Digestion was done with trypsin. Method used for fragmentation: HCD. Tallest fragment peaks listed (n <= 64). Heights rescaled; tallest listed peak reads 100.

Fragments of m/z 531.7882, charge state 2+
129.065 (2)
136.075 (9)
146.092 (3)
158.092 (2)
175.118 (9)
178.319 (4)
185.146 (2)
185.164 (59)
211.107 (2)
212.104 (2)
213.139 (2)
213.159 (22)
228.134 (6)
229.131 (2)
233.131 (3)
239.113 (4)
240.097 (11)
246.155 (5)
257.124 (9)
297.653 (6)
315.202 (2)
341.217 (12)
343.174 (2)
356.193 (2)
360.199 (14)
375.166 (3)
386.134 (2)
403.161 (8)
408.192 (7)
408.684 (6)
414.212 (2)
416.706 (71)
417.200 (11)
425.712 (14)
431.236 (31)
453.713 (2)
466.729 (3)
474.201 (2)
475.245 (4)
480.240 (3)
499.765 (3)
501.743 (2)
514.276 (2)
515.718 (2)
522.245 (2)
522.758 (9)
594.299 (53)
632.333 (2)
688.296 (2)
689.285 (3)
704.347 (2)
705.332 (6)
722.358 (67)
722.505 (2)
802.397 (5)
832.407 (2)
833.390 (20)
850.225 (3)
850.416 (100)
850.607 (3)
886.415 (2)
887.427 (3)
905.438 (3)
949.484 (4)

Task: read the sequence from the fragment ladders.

Neutral mass 1061.562 Da (precursor m/z 531.7882, 2+).

Beginning at water plus a proton (19.018), read the y ions from the C-terminus:
y1 175.118: +156.100 = R
y2 246.155: +71.037 = A
y3 360.199: +114.044 = N
y4 431.236: +71.037 = A
y5 594.299: +163.063 = Y
y6 722.358: +128.059 = Q
y7 850.416: +128.058 = Q
y8 949.484: +99.068 = V
Remaining mass between the last y ion and MH+: 113.09 = L/I

Stepping through the b ions from the N-terminus, beginning from a proton (1.007):
b2 213.159: +212.152 = possibly L/I + V
b3 341.217: +128.058 = Q
b5 632.333: +291.116 = possibly Q + Y

Match: LVQQYANAR, calculated mass 1061.562 Da. Note that the steps do not separate L from I.

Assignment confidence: very strong, 99%
What each peak is:
850.416 → y(7)
722.358 → y(6)
185.164 → a(2)
594.299 → y(5)
431.236 → y(4)
213.159 → b(2)
833.390 → y(7)-NH3
425.712 → y(7)++
360.199 → y(3)
341.217 → b(3)
417.200 → y(7)-NH3++
257.124 → internal QQ
175.118 → y(1)
136.075 → imm(Y)
228.134 → internal VQ
297.653 → y(5)++
705.332 → y(6)-NH3
246.155 → y(2)
949.484 → y(8)
475.245 → y(8)++
466.729 → y(8)-NH3++
414.212 → y(4)-NH3
229.131 → y(2)-NH3
343.174 → y(3)-NH3
632.333 → b(5)
356.193 → internal VQQ
158.092 → y(1)-NH3